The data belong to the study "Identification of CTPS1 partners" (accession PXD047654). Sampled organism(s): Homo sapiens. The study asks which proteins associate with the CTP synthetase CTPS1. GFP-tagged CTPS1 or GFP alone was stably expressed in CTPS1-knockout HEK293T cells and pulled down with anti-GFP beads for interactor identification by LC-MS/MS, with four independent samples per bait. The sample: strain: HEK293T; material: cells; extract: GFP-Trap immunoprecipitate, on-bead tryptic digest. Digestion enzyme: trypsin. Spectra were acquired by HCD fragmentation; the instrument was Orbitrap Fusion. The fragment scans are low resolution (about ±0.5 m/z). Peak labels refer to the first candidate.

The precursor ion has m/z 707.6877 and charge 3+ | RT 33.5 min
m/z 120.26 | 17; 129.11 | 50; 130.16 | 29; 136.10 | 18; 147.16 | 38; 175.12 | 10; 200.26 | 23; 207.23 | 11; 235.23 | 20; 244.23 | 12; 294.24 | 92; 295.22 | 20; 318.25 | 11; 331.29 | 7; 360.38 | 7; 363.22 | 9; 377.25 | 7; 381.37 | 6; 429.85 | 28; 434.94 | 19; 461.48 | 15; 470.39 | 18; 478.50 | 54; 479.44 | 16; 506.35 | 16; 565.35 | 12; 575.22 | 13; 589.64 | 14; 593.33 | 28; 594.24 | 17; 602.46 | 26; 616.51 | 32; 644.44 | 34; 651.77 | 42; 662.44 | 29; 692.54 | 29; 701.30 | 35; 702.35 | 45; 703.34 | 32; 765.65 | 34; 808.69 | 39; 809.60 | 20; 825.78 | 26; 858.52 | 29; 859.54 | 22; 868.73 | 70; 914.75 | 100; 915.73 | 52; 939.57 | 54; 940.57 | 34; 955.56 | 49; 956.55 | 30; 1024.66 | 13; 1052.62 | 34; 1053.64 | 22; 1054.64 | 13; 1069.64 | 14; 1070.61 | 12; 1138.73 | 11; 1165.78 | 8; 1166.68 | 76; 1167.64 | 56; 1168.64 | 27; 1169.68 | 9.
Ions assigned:
- 914.75: b16++
- 294.24: y2+
- 1166.68: b10+
- 1167.64: b10+ isotope
- 939.57: b8+
- 478.50: y8++
- 129.11: y1-H2O+
- 955.56: y8+
- 808.69: b14++
- 147.16: y1+
- 701.30: b12++
- 1052.62: b9+
- 940.57: b8+ isotope
- 956.55: y8+ isotope
- 858.52: y7+
- 593.33: y5+
- 429.85: y7++
- 1053.64: b9+ isotope
- 434.94: b7++
- 470.39: b8++
- 136.10: imm. Y
- 506.35: y4+
- 1069.64: y9+
- 1070.61: y9+ isotope
- 1165.78: y10-NH3+
Putative peptide: FYRVSQSALNPHQSPDFK
Posterior probability: 99%
Other possibilities: -
Elemental formula: C96H141N27O28
Monoisotopic mass: 2120.0439 Da
Mass error: -1.3 ppm
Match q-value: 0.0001
Protein match: Mitogen-activated protein kinase kinase kinase 20 (MAP3K20, Q9NYL2)
Position in protein: 714-731
Order taken from the database: F1-S7, P15-D16